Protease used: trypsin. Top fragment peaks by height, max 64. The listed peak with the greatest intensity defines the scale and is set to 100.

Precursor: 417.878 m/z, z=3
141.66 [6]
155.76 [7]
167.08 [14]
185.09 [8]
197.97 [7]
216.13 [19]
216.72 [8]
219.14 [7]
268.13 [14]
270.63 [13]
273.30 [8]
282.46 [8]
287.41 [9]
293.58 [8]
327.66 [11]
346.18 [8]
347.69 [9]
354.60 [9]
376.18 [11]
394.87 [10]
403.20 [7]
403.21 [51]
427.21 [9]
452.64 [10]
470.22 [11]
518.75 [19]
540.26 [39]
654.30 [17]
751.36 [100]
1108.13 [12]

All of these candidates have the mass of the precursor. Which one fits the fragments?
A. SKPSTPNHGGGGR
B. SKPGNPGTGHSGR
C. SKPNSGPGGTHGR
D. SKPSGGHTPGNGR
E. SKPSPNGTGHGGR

(A)

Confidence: 99%
Fragment matches: 167.08: int PS-H2O, 185.09: int PS, 216.13: b2, 270.63: y6²⁺, 327.66: y7²⁺, 346.18: y4, 376.18: y8²⁺, 403.21: y5, 470.22: y10²⁺, 518.75: y11²⁺, 540.26: y6, 654.30: y7, 751.36: y8